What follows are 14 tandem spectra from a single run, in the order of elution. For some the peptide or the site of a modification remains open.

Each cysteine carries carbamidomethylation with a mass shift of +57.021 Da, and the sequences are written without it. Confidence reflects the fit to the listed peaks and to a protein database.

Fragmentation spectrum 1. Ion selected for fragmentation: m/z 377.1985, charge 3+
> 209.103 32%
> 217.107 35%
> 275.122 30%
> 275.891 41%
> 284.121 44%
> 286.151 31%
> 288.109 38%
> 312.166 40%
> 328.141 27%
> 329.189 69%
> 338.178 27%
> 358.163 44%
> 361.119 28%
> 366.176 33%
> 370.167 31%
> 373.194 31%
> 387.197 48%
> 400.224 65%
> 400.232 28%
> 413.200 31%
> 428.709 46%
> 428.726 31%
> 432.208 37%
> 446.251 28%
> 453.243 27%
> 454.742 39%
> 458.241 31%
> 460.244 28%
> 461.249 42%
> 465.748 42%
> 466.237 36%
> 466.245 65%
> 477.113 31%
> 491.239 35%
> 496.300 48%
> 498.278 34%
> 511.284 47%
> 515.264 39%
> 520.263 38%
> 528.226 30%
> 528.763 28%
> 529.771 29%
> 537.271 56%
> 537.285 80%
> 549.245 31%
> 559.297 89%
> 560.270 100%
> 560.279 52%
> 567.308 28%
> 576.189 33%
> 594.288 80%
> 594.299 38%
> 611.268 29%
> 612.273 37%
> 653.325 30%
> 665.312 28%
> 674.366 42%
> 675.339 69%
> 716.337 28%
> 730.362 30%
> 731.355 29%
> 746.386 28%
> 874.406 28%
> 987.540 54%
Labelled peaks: 329.189 y3 +PGR, 400.232 y4 +A, 537.285 y5 +H, 373.194 y7 2+ +AH, 874.406 y8 +E, 529.771 y10 2+ +AL, 730.362 b7, 312.166 y3-NH3, 520.263 y5-NH3, 428.709 y8-H2O 2+
Suggested sequence: AALEAHHAPGR (99%)
Modified residues: none

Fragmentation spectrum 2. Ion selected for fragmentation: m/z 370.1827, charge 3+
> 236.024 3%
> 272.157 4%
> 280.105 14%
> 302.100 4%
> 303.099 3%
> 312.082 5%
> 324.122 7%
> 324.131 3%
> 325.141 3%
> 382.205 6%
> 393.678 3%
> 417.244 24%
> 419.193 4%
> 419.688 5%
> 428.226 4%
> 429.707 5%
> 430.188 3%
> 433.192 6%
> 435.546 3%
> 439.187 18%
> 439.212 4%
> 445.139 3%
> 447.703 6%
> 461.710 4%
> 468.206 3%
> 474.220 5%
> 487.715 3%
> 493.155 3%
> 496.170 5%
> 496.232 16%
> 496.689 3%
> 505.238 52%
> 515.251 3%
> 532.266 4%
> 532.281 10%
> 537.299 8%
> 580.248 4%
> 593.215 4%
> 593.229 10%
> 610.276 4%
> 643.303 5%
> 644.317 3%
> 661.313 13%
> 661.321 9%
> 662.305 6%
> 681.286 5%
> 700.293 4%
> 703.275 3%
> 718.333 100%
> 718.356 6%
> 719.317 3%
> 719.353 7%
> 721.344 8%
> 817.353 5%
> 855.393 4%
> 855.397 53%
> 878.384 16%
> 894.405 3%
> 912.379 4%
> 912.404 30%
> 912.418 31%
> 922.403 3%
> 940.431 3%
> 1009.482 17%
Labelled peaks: 417.244 y3 +LER, 532.266 y4 +D, 661.313 y5 +E, 718.333 y6 +G, 855.397 y7 +H, 912.418 y8 +G, 1009.482 y9 +P, 505.238 y9 2+, 515.251 y4-NH3, 643.303 y5-H2O, 419.193 y7-H2O 2+, 419.688 y7-NH3 2+, 894.405 y8-H2O, 447.703 y8-H2O 2+, 496.232 y9-H2O 2+, 302.100 internal GED, 324.131 internal HGE, 593.229 internal PGHGED
Suggested sequence: VPGHGEDLER (99%)
Modified residues: none

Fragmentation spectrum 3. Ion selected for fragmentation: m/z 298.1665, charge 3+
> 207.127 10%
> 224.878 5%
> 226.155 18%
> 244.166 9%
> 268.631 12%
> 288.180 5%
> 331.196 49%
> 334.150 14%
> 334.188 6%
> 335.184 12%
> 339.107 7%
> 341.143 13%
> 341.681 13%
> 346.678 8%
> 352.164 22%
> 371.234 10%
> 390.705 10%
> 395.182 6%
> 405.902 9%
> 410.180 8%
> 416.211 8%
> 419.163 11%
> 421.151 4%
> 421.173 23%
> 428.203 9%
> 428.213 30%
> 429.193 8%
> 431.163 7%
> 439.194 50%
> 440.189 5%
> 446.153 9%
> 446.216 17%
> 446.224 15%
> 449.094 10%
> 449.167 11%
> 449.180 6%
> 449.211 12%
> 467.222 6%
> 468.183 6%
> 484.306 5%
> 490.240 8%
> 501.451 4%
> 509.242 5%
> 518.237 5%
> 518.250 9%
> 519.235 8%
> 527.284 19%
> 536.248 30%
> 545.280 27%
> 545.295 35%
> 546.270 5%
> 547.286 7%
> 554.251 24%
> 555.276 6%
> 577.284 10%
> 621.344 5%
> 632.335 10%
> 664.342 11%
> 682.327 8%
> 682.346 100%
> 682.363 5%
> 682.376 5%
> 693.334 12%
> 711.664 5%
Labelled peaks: 244.166 y2 +PK, 331.196 y3 +S, 446.224 y4 +D, 545.295 y5 +V, 682.346 y6 +H, 341.681 y6 2+, 226.155 y2-H2O, 428.213 y4-H2O, 429.193 y4-NH3, 527.284 y5-H2O, 664.342 y6-H2O, 334.188 internal PHV, 352.164 internal HVD, 439.194 internal HVDS, 449.211 internal PHVD, 536.248 internal PHVDS
Suggested sequence: IPHVDSPK (99%)
Modified residues: none

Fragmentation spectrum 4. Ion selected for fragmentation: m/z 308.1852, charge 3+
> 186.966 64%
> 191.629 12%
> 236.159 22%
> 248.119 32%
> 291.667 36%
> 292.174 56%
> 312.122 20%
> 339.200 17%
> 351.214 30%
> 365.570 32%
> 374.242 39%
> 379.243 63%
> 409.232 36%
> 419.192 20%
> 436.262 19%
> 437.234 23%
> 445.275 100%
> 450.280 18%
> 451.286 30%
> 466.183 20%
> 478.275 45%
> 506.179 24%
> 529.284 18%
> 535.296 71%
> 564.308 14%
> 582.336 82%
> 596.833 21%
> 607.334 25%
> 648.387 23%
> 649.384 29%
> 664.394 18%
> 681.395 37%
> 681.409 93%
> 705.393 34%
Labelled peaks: 374.242 y4, 445.275 y5 +A, 582.336 y6 +H, 291.667 y6 2+, 681.409 y7 +V, 478.275 b5, 351.214 b8-H2O 2+, 450.280 a5
Suggested sequence: AGIVHAGIGK (90%)
Modified residues: none

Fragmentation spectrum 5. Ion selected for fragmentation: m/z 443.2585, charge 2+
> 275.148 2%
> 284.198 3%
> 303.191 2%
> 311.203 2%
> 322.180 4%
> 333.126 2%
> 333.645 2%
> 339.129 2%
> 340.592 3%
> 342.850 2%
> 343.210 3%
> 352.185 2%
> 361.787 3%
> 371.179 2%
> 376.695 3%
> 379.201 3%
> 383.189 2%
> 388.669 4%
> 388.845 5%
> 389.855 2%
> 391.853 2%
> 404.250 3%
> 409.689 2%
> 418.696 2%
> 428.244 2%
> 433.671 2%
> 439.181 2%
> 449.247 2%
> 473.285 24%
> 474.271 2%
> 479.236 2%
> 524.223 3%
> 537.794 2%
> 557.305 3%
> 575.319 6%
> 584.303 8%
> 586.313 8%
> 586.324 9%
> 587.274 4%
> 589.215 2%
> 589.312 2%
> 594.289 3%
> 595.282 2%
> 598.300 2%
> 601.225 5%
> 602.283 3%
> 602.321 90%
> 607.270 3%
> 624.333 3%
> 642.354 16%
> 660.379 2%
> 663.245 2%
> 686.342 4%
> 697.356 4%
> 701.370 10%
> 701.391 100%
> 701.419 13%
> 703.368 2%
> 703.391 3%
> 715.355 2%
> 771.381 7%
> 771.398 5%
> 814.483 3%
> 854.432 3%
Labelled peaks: 473.285 y4, 602.321 y5 +E, 701.391 y6 +V, 814.483 y7 +L, 284.198 b3 +ALV
Suggested sequence: ALVEAVQR (90%)
Modified residues: none

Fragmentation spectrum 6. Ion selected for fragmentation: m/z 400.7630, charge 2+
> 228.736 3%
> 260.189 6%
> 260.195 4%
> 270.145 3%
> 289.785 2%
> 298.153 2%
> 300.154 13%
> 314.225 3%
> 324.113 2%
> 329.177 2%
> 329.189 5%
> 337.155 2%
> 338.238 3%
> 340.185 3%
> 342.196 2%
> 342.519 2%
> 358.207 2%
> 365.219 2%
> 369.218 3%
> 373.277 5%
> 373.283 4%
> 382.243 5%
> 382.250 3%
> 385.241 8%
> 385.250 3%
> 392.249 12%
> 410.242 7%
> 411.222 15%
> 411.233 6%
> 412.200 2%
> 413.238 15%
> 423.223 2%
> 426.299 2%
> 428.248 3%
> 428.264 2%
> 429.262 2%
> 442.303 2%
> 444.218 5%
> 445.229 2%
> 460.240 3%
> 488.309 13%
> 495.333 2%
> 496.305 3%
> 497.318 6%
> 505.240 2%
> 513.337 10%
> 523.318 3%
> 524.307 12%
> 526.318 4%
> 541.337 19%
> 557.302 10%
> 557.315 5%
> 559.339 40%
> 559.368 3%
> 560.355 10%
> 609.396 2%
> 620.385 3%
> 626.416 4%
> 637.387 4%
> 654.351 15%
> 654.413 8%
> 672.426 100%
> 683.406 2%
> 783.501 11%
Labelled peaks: 260.195 y2 +LK, 373.283 y3 +I, 488.309 y4 +D, 559.339 y5 +A, 672.426 y6 +I, 428.248 b4, 541.337 b5 +I, 654.413 b6 +L, 410.242 b4-H2O, 411.222 b4-NH3, 523.318 b5-H2O, 524.307 b5-NH3, 637.387 b6-NH3, 513.337 a5, 626.416 a6, 392.249 parent-NH3 2+, 300.154 internal IAD, 413.238 internal IADI
Suggested sequence: KIADILK (50%); KLADILK (50%)
The I/L forms fit the peaks equally well.
Further peaks fit a co-eluting peptide: FPIDGPR [z=2] - 329.189 y3, 444.218 y4, 557.302 y5, 654.351 y6

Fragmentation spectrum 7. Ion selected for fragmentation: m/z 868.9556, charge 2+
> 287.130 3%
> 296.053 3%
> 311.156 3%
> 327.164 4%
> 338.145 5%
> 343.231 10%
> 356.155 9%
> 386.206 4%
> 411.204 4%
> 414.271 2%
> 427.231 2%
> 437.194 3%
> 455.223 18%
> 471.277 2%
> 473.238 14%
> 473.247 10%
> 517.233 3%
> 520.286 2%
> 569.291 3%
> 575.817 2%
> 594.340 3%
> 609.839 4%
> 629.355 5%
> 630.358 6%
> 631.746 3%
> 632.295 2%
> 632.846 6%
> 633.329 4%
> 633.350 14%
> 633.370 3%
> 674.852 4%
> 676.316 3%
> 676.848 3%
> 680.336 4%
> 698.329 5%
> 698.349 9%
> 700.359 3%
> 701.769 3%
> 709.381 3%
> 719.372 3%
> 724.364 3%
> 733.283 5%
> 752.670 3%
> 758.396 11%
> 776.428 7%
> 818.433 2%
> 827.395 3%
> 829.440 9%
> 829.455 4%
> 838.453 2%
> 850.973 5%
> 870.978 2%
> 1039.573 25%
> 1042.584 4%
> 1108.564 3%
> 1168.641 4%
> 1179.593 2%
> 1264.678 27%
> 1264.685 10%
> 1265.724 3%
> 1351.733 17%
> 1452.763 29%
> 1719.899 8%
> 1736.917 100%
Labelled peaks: 343.231 y3 +PVK, 414.271 y4 +A, 629.355 y7 +ASG, 758.396 y8 +E, 829.440 y9 +A, 1039.573 y11 +PL, 520.286 y11 2+, 1264.685 y13 +PQ, 632.846 y13 2+, 1351.733 y14 +S, 1452.763 y15 +T, 776.428 y16 2+ +V, 386.206 b5, 473.238 b6 +S, 698.349 b8 +PQ, 1108.564 b12, 1179.593 b13 +A, 575.817 y12-NH3 2+, 455.223 b6-H2O, 680.336 b8-H2O, 1736.917 parent, 569.291 internal PLAEAS
Suggested sequence: GGAVTSPQPLAEASGAPVK (99%)
Modified residues: none

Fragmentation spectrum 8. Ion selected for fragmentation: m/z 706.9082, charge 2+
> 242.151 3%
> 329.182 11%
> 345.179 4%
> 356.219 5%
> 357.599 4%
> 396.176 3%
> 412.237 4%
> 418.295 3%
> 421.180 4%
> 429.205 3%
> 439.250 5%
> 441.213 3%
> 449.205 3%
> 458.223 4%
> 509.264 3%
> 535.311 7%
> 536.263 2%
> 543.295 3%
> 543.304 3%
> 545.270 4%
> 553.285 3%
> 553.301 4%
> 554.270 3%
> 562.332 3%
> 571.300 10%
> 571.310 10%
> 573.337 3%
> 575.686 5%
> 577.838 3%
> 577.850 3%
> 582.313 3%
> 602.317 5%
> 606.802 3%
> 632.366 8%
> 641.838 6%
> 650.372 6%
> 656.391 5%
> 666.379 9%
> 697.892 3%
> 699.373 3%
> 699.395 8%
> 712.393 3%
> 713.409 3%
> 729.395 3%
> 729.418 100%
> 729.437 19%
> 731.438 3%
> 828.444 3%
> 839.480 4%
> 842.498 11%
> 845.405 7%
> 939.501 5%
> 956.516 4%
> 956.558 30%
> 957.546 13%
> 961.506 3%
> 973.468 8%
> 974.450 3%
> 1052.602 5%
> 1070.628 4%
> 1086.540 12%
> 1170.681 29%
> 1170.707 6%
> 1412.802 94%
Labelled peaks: 632.366 y5, 729.418 y6 +P, 842.498 y7 +I, 956.558 y8 +N, 1170.681 y10 +TI, 650.372 y11 2+ +E, 571.310 b5, 712.393 y6-NH3, 1052.602 y9-NH3, 439.250 b4-H2O, 553.301 b5-H2O, 666.379 b6-H2O, 697.892 parent-H2O 2+, 1412.802 parent, 329.182 internal TIN, 458.223 internal ETIN
Suggested sequence: IETINIPTDKIR (99%)
Modified residues: none

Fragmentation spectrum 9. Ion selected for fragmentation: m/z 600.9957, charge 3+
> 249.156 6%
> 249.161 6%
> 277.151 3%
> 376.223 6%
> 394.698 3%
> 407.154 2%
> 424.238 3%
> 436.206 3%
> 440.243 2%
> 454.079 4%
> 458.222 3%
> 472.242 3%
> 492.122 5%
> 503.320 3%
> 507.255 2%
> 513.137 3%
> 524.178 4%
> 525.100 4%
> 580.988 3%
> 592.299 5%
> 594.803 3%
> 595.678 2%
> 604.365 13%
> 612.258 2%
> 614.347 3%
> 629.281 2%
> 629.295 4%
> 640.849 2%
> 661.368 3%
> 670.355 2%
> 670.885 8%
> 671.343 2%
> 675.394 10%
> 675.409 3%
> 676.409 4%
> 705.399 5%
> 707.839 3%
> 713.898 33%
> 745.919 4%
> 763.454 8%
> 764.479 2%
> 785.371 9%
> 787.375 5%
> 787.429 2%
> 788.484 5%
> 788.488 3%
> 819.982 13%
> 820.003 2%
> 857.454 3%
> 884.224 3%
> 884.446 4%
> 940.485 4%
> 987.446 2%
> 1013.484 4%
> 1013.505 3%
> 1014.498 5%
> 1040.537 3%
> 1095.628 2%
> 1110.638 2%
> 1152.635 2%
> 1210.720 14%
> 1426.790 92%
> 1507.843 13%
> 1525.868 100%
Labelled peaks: 503.320 y5, 604.365 y6 +T, 675.409 y7 +A, 788.488 y8 +I, 629.295 b5, 785.371 b7 +VG, 884.446 b8 +V, 1013.484 b9 +E, 507.255 b9 2+, 612.258 b5-NH3
Suggested sequence: VEDREVGVEIATGVTVK (90%)
Modified residues: none

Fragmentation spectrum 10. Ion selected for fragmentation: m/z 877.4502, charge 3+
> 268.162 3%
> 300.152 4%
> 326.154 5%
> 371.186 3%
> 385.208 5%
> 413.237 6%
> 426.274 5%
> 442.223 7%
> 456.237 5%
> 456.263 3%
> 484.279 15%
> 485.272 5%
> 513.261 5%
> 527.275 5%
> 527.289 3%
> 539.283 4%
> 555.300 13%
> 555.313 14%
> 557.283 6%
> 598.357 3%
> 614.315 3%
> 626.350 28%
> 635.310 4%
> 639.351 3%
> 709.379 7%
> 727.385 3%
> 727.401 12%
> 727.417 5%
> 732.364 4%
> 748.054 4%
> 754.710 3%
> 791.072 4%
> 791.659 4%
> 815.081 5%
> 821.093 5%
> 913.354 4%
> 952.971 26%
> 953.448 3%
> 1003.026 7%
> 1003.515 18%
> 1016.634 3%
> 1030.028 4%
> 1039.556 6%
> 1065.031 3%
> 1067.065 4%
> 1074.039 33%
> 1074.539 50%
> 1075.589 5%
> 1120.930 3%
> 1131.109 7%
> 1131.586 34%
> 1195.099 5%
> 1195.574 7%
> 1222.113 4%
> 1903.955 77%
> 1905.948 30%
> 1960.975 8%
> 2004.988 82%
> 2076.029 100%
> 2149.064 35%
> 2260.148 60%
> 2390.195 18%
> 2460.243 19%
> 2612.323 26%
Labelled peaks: 1903.955 y17, 2004.988 y18 +T, 2076.029 y19 +A, 1074.039 y20 2+ +A, 2260.148 y21 +L, 1195.099 y22 2+ +E, 2460.243 y23 +A, 371.186 b4, 484.279 b5 +L, 555.313 b6 +A, 626.350 b7 +A, 727.401 b8 +T, 1065.031 y20-H2O 2+, 1222.113 y23-NH3 2+, 709.379 b8-H2O, 598.357 a7, 385.208 internal AELA, 413.237 internal VAEL, 1074.539 y20 2+ isotope
Suggested sequence: AVAELAATPGVTSEEGRQEDLAFLR (90%)
Modified residues: none

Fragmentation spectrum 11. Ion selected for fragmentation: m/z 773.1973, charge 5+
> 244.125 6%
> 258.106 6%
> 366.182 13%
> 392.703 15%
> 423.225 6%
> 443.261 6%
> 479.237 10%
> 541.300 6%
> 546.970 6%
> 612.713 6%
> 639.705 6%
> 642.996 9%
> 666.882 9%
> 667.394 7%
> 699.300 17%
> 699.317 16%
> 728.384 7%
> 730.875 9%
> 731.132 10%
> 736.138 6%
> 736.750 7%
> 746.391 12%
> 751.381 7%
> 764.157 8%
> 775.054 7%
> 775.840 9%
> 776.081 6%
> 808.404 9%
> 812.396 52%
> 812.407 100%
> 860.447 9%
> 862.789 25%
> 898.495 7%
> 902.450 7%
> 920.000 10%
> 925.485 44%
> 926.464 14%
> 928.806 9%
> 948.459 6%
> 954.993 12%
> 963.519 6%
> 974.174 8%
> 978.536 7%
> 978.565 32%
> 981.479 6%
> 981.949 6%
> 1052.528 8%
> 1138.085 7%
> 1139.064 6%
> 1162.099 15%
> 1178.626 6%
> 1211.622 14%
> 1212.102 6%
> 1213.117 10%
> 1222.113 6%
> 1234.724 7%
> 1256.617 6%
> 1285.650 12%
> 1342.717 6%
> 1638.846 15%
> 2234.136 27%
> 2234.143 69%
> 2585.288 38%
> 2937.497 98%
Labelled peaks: 978.565 y9, 954.993 y18 2+, 2234.143 y21 +PEV, 1211.622 y23 2+ +TS, 2585.288 y24 +Y, 2937.497 y28, 479.237 b5, 699.317 b7 +YG, 812.407 b8 +I, 925.485 b9 +I, 1178.626 b12 +PGV, 860.447 y16-NH3 2+, 258.106 internal AEG
Suggested sequence: AGHVNYGIIPGVVYTSPEVATVGKTEDELKAEGVAYK (90%)
Modified residues: none

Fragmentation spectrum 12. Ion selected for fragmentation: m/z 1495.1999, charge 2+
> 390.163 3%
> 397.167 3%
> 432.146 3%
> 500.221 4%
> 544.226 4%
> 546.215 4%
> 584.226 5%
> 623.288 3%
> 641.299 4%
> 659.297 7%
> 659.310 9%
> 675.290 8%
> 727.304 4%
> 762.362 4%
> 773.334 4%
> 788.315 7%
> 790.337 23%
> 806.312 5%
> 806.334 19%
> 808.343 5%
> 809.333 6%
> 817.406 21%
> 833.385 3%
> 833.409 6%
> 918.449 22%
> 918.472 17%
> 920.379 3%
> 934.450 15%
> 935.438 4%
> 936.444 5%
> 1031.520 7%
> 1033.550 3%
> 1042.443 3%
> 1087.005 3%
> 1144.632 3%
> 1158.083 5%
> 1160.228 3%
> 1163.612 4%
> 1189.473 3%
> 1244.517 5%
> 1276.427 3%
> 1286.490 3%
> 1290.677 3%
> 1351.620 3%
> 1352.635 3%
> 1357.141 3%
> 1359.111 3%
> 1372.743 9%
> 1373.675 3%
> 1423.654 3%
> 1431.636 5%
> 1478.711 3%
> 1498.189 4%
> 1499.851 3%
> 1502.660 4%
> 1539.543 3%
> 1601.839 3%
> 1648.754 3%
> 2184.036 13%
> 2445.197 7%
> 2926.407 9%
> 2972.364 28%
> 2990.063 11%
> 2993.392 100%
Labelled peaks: 817.406 y7, 918.449 y8 +T, 1031.520 y9 +I, 1144.632 y10 +L, 1372.743 y12 +VE, 2184.036 y20, 1352.635 y24 2+, 546.215 b5, 659.310 b6 +I, 806.334 b7 +M[Oxidation], 1189.473 b11, 1502.660 b14 +AEL, 397.167 b4-H2O, 641.299 b6-H2O, 788.315 b7-H2O, 584.226 internal PGDNAE
Suggested sequence: EGVEMIM[Oxidation]PGDNAELDVELITPIAMEEK (90%)
Modified residues: oxidation on M7

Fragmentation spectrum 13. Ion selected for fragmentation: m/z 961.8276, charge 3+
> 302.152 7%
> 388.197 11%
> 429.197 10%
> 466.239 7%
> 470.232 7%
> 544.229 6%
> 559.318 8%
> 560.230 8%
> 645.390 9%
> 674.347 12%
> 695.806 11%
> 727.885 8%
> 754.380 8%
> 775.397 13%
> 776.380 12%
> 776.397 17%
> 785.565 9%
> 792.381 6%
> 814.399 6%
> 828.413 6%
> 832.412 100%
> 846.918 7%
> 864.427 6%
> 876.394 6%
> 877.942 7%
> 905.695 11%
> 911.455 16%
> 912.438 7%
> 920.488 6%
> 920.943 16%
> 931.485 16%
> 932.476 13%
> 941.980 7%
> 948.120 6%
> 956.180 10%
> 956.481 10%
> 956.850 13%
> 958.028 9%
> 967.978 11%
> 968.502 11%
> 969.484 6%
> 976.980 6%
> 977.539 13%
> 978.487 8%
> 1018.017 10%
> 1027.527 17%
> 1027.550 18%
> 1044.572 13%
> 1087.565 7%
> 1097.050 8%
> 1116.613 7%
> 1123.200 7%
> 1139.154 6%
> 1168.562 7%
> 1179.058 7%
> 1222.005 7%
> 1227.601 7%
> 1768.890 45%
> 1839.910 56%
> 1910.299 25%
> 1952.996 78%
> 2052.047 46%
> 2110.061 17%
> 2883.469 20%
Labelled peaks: 559.318 y5, 674.347 y6 +D, 775.397 y7 +T, 388.197 y7 2+, 832.412 y8 +G, 931.485 y9 +V, 466.239 y9 2+, 1044.572 y10 +L, 1768.890 b17, 1839.910 b18 +A, 1952.996 b19 +L, 2052.047 b20 +V, 1227.601 b24 2+, 814.399 y8-H2O, 1027.550 y10-NH3, 877.942 y17-NH3 2+, 911.455 b18-H2O 2+, 967.978 b19-H2O 2+, 2883.469 parent, 429.197 internal LADE
Suggested sequence: SVTGVVDHGLFLDLADEALVGTDEGVVR (90%)
Modified residues: none

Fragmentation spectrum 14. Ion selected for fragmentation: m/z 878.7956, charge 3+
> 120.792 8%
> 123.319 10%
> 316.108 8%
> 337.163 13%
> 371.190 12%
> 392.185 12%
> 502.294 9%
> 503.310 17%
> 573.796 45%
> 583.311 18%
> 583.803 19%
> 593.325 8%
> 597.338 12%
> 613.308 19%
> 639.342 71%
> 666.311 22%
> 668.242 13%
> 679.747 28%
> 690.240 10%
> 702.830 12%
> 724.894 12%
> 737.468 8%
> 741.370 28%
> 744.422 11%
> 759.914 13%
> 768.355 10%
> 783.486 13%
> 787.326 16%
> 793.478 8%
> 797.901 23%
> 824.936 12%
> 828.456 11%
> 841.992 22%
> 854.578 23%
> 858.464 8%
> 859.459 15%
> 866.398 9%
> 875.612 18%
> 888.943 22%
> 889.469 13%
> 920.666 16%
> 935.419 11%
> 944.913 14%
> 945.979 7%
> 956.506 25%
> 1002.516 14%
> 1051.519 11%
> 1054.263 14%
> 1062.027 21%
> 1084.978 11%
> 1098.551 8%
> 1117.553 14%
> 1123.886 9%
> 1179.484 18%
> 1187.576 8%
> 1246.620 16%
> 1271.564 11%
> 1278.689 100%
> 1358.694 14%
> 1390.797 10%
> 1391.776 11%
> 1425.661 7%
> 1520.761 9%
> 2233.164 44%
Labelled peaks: 502.294 y4, 744.422 y6 +LE, 858.464 y8 +GG, 1187.576 y11 +AEE, 337.163 b4, 1051.519 b11, 639.342 b13 2+ +LL, 759.914 b16 2+ +LGA, 888.943 b18 2+ +EE, 945.979 b20 2+ +GG, 1002.516 b21 2+ +L, 1098.551 y10-H2O, 573.796 b12-H2O 2+, 371.190 internal LGAE
Suggested sequence: AGAHGDINTITLLLGAEEGGLEVLDR (90%)
Modified residues: none

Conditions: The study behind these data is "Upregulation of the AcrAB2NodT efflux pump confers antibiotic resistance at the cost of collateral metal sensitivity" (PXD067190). The sample analysed here came from Caulobacter vibrioides. The study asks what physiological cost comes from constitutive upregulation of the AcrAB2NodT efflux pump in a Caulobacter vibrioides tipR deletion mutant, which is sensitive to copper and other transition metals. Whole-cell proteomes of exponential-phase cultures, treated with copper for one hour, were analysed by LC-MS/MS. Recorded for this sample: material: whole cells (total protein fraction). Proteins were cut into peptides with trypsin. MS/MS acquired on timsTOF Pro.